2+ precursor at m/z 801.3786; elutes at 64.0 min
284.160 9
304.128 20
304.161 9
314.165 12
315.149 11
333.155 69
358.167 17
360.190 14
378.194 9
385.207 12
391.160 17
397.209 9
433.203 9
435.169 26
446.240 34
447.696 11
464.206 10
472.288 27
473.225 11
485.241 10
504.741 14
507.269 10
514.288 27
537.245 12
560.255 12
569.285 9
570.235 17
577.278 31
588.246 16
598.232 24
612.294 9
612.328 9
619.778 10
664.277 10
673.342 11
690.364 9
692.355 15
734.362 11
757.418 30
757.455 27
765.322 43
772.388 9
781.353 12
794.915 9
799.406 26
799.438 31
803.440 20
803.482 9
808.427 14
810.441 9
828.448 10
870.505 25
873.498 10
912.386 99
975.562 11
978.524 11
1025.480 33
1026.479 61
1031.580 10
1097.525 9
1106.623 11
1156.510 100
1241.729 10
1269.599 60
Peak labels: 304.161 -> y(2) | 433.203 -> y(3) | 664.277 -> y(5) | 765.322 -> y(6) | 912.386 -> y(7) | 1025.480 -> y(8) | 1156.510 -> y(9) | 1269.599 -> y(10) | 333.155 -> b(3) | 446.240 -> b(4) | 577.278 -> b(5) | 690.364 -> b(6) | 447.696 -> y(7)-H2O 2+ | 315.149 -> b(3)-H2O | 560.255 -> b(5)-NH3 | 673.342 -> b(6)-NH3
Top hit: NAFLMLFTC[+57.0215]AEER - confident, 99%
Modifications: carbamidomethylation on C9 | Theoretical neutral mass: 1600.7378 Da | Precursor error: +3.0 ppm | Backbone bonds with an ion: 8 of 12 | Measured neutral mass: 1600.743 Da | Order not shown by the fragments: N1-F3, C9-A10, E12-R13

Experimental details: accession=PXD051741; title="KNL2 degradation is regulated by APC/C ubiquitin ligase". Sample origin: Arabidopsis thaliana. Sample details: extract: IgG bead affinity purification, in-gel tryptic digest. Enzyme used for proteolysis: trypsin. Instrument = maXis.